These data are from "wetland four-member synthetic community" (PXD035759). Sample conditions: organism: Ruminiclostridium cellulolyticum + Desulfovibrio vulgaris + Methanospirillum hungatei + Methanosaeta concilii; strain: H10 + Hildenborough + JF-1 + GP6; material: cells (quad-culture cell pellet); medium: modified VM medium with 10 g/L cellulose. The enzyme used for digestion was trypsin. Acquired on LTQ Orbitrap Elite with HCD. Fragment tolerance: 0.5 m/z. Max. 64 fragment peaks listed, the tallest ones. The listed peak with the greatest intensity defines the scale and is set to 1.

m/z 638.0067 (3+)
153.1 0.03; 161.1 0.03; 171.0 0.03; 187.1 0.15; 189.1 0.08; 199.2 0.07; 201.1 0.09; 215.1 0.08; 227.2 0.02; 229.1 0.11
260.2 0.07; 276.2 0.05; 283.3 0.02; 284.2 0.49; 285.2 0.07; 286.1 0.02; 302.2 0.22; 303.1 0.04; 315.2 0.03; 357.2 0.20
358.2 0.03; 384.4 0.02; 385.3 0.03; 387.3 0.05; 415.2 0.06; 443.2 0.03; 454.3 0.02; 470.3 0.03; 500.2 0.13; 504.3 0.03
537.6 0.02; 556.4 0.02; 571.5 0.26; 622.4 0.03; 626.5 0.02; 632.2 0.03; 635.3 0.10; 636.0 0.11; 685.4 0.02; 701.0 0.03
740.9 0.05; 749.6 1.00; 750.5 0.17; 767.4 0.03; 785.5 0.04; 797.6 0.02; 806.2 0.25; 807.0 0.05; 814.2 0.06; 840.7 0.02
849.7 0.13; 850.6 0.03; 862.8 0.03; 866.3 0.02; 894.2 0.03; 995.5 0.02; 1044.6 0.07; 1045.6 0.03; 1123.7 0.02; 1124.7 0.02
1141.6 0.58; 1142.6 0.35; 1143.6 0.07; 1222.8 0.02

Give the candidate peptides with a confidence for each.
STIIPMKPPSLNEVEEK 0.99

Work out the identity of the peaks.
a2 161.1
b2-H2O 171.0
b2 189.1
y2 276.2
b3-H2O 284.2
b3 302.2
b4 415.2
y13+++ 500.2
y4 504.3
y10++ 571.5
y11++ 635.3
y12++ 701.0
y13++ 749.6
y14++ 806.2
y9 1044.6
y9 13C 1045.6
y10 1141.6
y10 13C 1142.6